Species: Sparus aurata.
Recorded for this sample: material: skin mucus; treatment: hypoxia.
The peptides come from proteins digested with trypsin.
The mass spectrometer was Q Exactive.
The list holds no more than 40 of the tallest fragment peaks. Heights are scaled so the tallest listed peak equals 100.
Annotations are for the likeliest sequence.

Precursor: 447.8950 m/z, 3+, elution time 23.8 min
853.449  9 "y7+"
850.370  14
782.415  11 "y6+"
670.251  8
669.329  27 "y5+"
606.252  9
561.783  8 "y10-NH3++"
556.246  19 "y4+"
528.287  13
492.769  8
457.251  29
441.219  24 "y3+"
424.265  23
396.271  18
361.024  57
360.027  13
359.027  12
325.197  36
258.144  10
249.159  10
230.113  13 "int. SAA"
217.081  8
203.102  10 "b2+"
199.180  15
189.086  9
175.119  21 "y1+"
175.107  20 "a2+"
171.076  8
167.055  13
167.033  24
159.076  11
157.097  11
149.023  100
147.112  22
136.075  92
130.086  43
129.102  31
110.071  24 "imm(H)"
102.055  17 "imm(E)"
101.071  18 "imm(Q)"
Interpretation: TTQSAAIIDHER (prob. 0.99)
Theoretical neutral mass: 1340.6684 Da; Mass error: -3.9 ppm; Matched intensity: 26%; Backbone bonds with an ion: 7 of 11; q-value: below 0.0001; Precursor neutral mass: 1340.663 Da; Stretches of unproven order: Q3-A5, H10-E11